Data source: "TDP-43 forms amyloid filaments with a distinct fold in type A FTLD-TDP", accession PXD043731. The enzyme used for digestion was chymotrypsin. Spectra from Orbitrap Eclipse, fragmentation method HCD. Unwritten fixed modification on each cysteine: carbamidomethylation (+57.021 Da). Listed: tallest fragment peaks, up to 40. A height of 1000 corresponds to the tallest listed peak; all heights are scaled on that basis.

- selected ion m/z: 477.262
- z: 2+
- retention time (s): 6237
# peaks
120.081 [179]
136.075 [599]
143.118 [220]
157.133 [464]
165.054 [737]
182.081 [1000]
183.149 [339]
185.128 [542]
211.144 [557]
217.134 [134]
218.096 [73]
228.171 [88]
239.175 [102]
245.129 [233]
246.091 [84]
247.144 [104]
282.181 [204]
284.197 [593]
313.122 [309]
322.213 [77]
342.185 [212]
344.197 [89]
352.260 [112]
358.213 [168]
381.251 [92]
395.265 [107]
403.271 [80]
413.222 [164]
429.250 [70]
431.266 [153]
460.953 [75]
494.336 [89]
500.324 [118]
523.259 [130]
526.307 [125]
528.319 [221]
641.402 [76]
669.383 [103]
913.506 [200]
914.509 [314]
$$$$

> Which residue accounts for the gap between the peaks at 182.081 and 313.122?
Difference 131.041, in line with methionine (M) (residue mass 131.040).

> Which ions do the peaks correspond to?
182.081 y1, 313.122 y2, 523.259 y4, 185.128 b2, 284.197 b3, 431.266 b4, 528.319 b5, 641.402 b6, 157.133 a2, 403.271 a4, 500.324 a5, 183.149 int(PL-CO), 211.144 int(PL), 217.134 int(FP-CO), 245.129 int(FP), 247.144 int(VF), 342.185 int(PLM), 344.197 int(VFP), 358.213 int(FPL), 120.081 F immonium, 136.075 Y immonium

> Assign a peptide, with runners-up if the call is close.
ALVFPLMY
Est. probability: 99%
Also possible: none found